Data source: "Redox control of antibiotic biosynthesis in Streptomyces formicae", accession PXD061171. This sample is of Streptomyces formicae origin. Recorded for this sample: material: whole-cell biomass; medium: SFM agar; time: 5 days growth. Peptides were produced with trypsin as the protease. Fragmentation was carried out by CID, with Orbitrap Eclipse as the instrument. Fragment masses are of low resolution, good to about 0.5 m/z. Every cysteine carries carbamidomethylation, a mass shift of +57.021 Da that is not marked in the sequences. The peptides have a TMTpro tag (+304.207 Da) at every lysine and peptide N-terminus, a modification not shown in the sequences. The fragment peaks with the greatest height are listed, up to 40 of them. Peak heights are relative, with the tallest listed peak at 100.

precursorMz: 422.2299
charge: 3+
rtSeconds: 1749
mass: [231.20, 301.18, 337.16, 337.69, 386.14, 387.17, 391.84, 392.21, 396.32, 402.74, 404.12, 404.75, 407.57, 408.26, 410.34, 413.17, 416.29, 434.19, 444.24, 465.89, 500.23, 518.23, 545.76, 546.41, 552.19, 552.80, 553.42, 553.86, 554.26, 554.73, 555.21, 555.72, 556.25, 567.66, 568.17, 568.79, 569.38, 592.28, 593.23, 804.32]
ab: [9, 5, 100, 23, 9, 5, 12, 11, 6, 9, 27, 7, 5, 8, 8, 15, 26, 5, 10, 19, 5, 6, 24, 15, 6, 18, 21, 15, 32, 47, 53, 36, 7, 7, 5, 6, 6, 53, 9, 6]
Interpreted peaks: y3+ +VCR at 434.19, y5+ +GT at 592.28, y7+ +PD at 804.32, y7++ at 402.74, b1++ +R at 231.20, b3++ +PD at 337.16, b6++ +GTV at 465.89, b7++ +C at 545.76, y4-NH3+ at 518.23, y5+ iso1 at 593.23
Interpretation: RPDGTVCR
P(correct): 0.99
Modifications: only the fixed ones
Theoretical neutral mass: 1263.6678 Da
Error: +0.0 ppm
Matched intensity: 35%
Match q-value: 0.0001